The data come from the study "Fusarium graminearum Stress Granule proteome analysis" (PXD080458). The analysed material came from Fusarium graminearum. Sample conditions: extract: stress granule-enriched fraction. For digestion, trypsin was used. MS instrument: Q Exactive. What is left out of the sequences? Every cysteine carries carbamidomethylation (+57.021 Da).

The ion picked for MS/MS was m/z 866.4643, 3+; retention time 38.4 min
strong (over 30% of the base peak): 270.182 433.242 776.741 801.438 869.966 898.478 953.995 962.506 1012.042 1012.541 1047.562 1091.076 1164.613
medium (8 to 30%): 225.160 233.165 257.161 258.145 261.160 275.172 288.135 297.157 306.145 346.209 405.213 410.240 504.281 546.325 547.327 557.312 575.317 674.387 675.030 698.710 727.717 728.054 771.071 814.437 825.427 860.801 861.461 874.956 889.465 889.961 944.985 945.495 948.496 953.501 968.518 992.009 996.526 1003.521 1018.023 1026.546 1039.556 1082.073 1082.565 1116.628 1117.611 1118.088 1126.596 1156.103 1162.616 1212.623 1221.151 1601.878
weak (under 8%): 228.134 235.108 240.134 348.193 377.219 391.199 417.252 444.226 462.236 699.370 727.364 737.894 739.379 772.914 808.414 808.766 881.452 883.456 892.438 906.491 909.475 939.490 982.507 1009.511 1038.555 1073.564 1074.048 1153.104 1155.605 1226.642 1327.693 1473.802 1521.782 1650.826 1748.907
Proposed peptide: GVIFSAVQGHGANSRPLTTSALSAQK
Reliability: almost certain, 99%
Other possibilities: none close
Calculated mass: 2596.3721 Da
Bonds covered: 16 of 25
Protein match: 3'(2'),5'-bisphosphate nucleotidase (FUG_LOCUS187954, A0A2H3FHT7)
Location: 194-219
Taxon: Gibberella zeae
Neutral mass: 2596.371 Da
Stretches of unproven order: G1-V2, G11-A12, N13-R15, P16-L17, T18-A21, Q25-K26
Marked peaks: {"275.172": "y2", "346.209": "y3", "433.242": "y4", "546.325": "y5", "906.491": "y9", "1116.628": "y11", "1473.802": "y14", "1601.878": "y16", "801.438": "y16 2+", "869.966": "y17 2+", "898.478": "y18 2+", "962.506": "y19 2+", "1012.042": "y20 2+", "1047.562": "y21 2+", "1091.076": "y22 2+", "1164.613": "y23 2+", "776.741": "y23 3+", "1221.151": "y24 2+", "814.437": "y24 3+", "270.182": "b3", "417.252": "b4", "504.281": "b5", "575.317": "b6", "674.387": "b7", "996.526": "b10", "1026.546": "b21 2+", "1126.596": "b23 2+", "257.161": "y2-H2O", "258.145": "y2-NH3", "889.465": "y9-NH3", "861.461": "y17-NH3 2+", "889.961": "y18-NH3 2+", "953.501": "y19-H2O 2+", "953.995": "y19-NH3 2+", "1003.521": "y20-NH3 2+", "1038.555": "y21-H2O 2+", "1082.073": "y22-H2O 2+", "1082.565": "y22-NH3 2+", "1155.605": "y23-H2O 2+", "1156.103": "y23-NH3 2+", "1212.623": "y24-NH3 2+", "557.312": "b6-H2O", "982.507": "b20-NH3 2+", "1018.023": "b21-NH3 2+", "1118.088": "b23-NH3 2+", "1153.104": "b24-H2O 2+", "547.327": "a6", "860.801": "prec-NH3 3+", "228.134": "int. VQ", "233.165": "int. IF-CO", "235.108": "int. FS", "261.160": "int. IF", "288.135": "int. FSA-H2O", "306.145": "int. FSA", "348.193": "int. IFS", "405.213": "int. FSAV", "1012.541": "y20 2+ 13C"}